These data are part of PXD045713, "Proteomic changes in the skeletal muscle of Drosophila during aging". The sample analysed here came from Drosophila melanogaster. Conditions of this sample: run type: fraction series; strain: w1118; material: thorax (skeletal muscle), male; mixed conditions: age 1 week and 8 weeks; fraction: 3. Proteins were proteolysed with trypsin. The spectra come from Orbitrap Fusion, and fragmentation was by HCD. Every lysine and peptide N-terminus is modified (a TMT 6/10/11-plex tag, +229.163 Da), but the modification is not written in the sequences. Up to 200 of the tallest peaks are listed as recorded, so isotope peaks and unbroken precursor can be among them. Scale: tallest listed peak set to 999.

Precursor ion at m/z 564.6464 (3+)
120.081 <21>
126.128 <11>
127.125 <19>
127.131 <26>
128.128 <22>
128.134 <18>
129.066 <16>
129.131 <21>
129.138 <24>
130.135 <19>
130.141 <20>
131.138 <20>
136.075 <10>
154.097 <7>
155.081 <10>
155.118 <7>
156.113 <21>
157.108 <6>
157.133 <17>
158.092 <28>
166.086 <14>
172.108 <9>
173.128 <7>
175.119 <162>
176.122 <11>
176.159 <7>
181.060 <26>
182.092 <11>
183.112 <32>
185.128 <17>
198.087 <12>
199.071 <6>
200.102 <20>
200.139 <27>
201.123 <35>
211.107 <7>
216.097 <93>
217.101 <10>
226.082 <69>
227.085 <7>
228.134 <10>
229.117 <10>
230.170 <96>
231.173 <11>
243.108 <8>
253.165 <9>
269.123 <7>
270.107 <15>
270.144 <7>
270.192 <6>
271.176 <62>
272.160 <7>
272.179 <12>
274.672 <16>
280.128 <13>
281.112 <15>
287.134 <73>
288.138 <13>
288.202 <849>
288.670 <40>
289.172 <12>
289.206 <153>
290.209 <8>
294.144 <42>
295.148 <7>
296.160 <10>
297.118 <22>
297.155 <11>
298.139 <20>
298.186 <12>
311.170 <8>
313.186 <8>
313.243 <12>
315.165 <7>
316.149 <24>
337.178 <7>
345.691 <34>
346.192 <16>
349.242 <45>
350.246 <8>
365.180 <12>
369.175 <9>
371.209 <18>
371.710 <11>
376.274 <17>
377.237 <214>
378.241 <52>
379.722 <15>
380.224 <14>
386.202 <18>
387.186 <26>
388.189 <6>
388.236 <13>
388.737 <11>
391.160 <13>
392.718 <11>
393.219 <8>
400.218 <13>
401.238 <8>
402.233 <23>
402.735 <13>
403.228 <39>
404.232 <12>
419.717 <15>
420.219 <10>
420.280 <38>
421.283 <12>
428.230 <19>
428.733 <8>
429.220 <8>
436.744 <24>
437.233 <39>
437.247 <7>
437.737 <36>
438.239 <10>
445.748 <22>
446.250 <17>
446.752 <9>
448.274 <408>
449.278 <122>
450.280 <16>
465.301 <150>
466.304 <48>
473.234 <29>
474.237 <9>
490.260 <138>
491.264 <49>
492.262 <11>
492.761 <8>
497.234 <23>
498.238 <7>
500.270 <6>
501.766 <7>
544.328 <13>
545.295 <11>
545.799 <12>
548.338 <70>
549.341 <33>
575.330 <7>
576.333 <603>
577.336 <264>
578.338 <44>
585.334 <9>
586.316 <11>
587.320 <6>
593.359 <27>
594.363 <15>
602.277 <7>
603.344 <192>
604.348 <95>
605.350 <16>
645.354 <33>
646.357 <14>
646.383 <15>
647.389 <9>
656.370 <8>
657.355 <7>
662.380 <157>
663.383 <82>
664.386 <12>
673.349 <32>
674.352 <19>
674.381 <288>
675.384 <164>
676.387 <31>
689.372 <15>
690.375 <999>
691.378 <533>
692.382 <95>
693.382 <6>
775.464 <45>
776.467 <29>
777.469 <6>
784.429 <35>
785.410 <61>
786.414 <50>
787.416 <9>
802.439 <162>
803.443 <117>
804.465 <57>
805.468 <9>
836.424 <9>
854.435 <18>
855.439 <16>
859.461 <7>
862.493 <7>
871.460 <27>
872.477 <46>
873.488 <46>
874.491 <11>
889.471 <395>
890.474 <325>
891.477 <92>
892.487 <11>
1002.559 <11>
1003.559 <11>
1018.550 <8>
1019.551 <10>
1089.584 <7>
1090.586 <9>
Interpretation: FAQNISQALSDIR
Match probability: 0.99
Modified residues: only the fixed ones
Calculated mass: 1690.9205 Da
Mass error: -1.9 ppm
Matched intensity: 85%
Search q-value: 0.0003
Source protein: carnitine O-palmitoyltransferase (whd, Q9V3K9)
Residues: 747-759
Precursor neutral mass: 1690.917 Da
Stretches of unproven order: none
Peaks accounted for:
120.081,Imm-F
126.128,reporter ion
127.125,reporter ion
127.131,reporter ion
128.128,reporter ion
128.134,reporter ion
129.131,reporter ion
129.138,reporter ion
130.135,reporter ion
130.141,reporter ion
131.138,reporter ion
157.108,y1-H2O
157.133,int(AL-CO)
158.092,y1-NH3
172.108,int(AQ-CO)
173.128,int(IS-CO)
175.119,y1
176.122,y1 isotope
183.112,int(IS-H2O)
185.128,int(AL)
198.087,int(SQ-H2O)
200.102,int(AQ)
200.139,int(NI-CO)
201.123,int(IS)
216.097,int(SQ)
217.101,int(SQ) isotope
228.134,int(NI)
229.117,int(DI)
230.170,whole tag
231.173,whole tag isotope
243.108,int(QN)
269.123,int(SQA-H2O)
270.192,y2-H2O
271.176,y2-NH3
272.160,int(ALS)
272.179,y2-NH3 isotope
287.134,int(SQA)
288.138,int(SQA) isotope
288.202,y2
289.206,y2 isotope
290.209,y2 2nd isotope
297.155,int(NIS-H2O)
298.139,int(LSD-H2O)
313.186,int(QAL)
315.165,int(NIS)
316.149,int(LSD)
349.242,a1
350.246,a1 isotope
377.237,b1
378.241,b1 isotope
386.202,y3-NH3
387.186,int(ALSD)
388.189,int(ALSD) isotope
392.718,y7-H2O 2+
393.219,y7-H2O 2+ isotope
400.218,int(ISQA)
403.228,y3
404.232,y3 isotope
420.280,a2
421.283,a2 isotope
448.274,b2
449.278,b2 isotope
450.280,b2 2nd isotope
473.234,y4-NH3
474.237,y4-NH3 isotope
490.260,y4
491.264,y4 isotope
548.338,a3
549.341,a3 isotope
576.333,b3
577.336,b3 isotope
578.338,b3 2nd isotope
585.334,y5-H2O
586.316,y5-NH3
587.320,y5-NH3 isotope
603.344,y5
604.348,y5 isotope
605.350,y5 2nd isotope
656.370,y6-H2O
657.355,y6-NH3
662.380,a4
663.383,a4 isotope
664.386,a4 2nd isotope
673.349,b4-NH3
674.352,b4-NH3 isotope
674.381,y6
675.384,y6 isotope
676.387,y6 2nd isotope
690.375,b4
691.378,b4 isotope
692.382,b4 2nd isotope
693.382,b4 3rd isotope
784.429,y7-H2O
785.410,y7-NH3
786.414,y7-NH3 isotope
787.416,y7-NH3 2nd isotope
802.439,y7
803.443,y7 isotope
871.460,y8-H2O
872.477,b6-H2O
873.488,b6-H2O isotope
874.491,b6-H2O 2nd isotope
889.471,y8
890.474,y8 isotope
891.477,y8 2nd isotope
892.487,y8 3rd isotope
1002.559,y9
1003.559,y9 isotope
1018.550,b7
1019.551,b7 isotope
1089.584,b8